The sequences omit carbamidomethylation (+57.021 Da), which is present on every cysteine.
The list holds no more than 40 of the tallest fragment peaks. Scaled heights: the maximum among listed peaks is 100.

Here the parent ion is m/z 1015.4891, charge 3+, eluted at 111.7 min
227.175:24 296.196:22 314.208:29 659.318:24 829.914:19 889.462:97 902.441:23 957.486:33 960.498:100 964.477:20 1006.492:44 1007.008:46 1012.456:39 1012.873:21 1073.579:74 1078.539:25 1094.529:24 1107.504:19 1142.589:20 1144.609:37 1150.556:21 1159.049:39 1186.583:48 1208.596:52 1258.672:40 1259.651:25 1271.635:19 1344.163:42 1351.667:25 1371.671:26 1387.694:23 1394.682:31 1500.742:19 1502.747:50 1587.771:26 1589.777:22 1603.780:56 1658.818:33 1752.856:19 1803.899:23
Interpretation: GAQTGTLVEEMVAVASGTAGGDDGGAAGRPLTK
Match confidence: 0.90
Close rivals: none
Modifications: none | Formula: C125H210N38O48S | Monoisotopic mass: 3043.4880 Da | Protein match: Anion exchange protein (Slc4a2, G3HB68) | Protein positions: 189-221 | Species: Cricetulus griseus | Neutral mass: 3043.445 Da
Annotated peaks: 1271.635 is y14; 1500.742 is y17; 1587.771 is y18; 1658.818 is y19; 829.914 is y19^2; 964.477 is y22^2; 1094.529 is y24^2; 1159.049 is y25^2; 1208.596 is y26^2; 1344.163 is y29^2; 1394.682 is y30^2; 1150.556 is y25-17^2; 296.196 is int TLV-18; 314.208 is int TLV

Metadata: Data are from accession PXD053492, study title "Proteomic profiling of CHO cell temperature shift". The sample is from Cricetulus griseus. Peptides were produced with trypsin as the protease. Recorded with HCD fragmentation (instrument: Orbitrap Eclipse).